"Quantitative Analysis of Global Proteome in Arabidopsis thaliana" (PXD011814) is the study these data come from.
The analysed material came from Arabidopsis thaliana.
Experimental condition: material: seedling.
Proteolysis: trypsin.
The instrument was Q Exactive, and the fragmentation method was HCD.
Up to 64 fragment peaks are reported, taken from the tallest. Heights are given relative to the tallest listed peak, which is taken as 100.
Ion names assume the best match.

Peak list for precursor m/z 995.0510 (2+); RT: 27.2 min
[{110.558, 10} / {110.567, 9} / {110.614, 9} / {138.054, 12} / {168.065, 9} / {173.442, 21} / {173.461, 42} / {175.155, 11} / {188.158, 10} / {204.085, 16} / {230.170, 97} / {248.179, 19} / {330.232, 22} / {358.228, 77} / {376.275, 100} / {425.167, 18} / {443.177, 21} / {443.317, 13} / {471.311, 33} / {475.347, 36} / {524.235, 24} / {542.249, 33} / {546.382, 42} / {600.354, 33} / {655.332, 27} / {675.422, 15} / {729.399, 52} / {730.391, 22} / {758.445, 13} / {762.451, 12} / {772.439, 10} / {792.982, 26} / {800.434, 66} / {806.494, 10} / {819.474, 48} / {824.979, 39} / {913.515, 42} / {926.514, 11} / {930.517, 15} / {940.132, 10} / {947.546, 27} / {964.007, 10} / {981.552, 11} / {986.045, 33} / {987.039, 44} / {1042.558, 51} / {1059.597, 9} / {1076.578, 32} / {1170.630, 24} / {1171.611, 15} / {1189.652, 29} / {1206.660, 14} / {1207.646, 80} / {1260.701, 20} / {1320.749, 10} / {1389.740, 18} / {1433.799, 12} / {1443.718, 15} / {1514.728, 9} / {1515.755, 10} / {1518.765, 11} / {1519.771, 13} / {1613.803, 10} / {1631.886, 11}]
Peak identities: 376.275 [y1 +K[+229.1629]] | 475.347 [y2 +V] | 546.382 [y3 +A] | 675.422 [y4 +E] | 762.451 [y5 +S] | 819.474 [y6 +G] | 947.546 [y7 +Q] | 1076.578 [y8 +E] | 1189.652 [y9 +L] | 1260.701 [y10 +A] | 1389.740 [y11 +E] | 1518.765 [y12 +E] | 1631.886 [y13 +I] | 358.228 [b1 +[+229.1629]-Q] | 471.311 [b2 +I] | 600.354 [b3 +E] | 729.399 [b4 +E] | 800.434 [b5 +A] | 913.515 [b6 +L] | 1042.558 [b7 +E] | 1170.630 [b8 +Q] | 1443.718 [b11 +GSE] | 1514.728 [b12 +A] | 1613.803 [b13 +V] | 930.517 [y7-NH3] | 330.232 [a1] | 443.317 [a2] | 772.439 [a5] | 986.045 [prec-H2O++] | 230.170 [whole tag] | 1519.771 [y12 iso1]
Best match: [+229.1629]-QIEEALEQGSEAVK[+229.1629]
Conf.: 99%
Calculated monoisotopic mass: 1988.0832 Da
Error: +2.1 ppm
Intensity explained: 61%
Residues whose order the peaks leave open: none